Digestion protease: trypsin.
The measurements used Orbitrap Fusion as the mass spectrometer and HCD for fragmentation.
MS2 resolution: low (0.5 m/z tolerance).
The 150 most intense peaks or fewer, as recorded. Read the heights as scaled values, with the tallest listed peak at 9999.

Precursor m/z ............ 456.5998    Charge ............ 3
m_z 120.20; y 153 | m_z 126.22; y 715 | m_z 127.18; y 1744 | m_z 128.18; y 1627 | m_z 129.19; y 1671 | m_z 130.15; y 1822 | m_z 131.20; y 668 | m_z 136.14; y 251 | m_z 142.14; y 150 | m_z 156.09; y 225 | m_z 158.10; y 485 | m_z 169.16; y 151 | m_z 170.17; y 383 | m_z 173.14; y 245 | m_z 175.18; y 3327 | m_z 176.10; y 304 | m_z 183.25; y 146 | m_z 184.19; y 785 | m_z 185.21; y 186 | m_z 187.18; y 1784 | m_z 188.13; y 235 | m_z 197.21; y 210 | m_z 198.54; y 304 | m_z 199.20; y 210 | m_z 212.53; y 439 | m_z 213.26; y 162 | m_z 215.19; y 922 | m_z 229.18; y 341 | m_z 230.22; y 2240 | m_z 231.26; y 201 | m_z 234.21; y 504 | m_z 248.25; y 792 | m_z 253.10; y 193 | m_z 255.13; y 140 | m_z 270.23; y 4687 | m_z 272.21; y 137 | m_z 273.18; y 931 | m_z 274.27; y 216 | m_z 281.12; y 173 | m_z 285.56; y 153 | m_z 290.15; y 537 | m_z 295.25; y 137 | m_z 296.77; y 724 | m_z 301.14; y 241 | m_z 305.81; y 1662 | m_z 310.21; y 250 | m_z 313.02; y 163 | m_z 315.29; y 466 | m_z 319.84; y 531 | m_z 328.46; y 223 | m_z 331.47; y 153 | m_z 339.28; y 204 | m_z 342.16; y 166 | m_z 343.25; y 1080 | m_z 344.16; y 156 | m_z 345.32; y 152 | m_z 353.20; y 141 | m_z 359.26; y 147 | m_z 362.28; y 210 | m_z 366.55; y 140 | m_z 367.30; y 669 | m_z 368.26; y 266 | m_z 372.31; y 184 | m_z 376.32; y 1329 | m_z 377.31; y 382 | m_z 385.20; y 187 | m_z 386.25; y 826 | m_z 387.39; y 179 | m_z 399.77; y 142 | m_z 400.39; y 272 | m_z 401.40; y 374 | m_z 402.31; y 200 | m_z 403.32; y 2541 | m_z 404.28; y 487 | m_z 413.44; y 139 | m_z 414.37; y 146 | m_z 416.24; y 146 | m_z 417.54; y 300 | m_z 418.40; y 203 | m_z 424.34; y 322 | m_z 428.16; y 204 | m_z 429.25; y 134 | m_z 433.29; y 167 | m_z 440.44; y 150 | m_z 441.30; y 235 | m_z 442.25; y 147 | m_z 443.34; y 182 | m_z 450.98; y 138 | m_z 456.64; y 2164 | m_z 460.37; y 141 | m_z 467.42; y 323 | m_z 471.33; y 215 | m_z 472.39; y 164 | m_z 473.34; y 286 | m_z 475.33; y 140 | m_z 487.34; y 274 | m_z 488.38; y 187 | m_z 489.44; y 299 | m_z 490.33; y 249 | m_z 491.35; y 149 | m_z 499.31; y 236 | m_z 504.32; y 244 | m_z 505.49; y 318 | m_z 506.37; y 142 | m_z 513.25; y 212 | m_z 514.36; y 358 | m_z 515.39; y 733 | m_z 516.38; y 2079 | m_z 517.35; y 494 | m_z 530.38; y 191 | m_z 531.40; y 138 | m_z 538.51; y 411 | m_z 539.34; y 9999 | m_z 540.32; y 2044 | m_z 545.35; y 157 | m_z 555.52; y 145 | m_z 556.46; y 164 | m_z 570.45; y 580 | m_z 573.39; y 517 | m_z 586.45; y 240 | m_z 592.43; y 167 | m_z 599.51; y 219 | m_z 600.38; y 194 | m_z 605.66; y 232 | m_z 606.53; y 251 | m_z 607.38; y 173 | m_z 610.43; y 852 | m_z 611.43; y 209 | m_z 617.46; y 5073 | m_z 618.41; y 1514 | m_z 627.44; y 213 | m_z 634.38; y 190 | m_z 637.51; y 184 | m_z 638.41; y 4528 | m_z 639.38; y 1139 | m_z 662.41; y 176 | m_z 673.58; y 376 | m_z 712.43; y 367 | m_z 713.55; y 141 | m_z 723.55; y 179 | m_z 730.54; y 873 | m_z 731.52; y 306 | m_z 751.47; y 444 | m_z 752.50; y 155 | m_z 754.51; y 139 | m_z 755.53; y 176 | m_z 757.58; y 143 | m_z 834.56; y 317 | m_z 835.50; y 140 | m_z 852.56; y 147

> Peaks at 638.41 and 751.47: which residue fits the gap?
The spacing comes out at 113.06. That corresponds to leucine or isoleucine (L/I), residue mass 113.08.

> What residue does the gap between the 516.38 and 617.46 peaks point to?
The distance between the peaks is 101.08, which fits the residue mass of threonine (T), 101.05.

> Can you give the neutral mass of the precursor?
(m/z − 1.00728) × 3 = 1366.778 Da.

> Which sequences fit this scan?
(+229.16)-HGDVITIIDR
Probability: 99%

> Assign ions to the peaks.
y1 at 175.18 | y2 at 290.15 | y3 at 403.32 | y4 at 516.38 | y5 at 617.46 | y6 at 730.54 | b1 at 367.30 | b2 at 424.34 | b3 at 539.34 | b3(2+) at 270.23 | b4 at 638.41 | b5 at 751.47 | b5(2+) at 376.32 | y2-NH3 at 273.18 | y3-NH3 at 386.25 | a1 at 339.28 | a4 at 610.43 | y3-NH3+i at 387.39 | y3+i at 404.28 | y4+i at 517.35 | b3+i at 540.32 | y5+i at 618.41 | b4+i at 639.38 | y6+i at 731.52 | b5+i at 752.50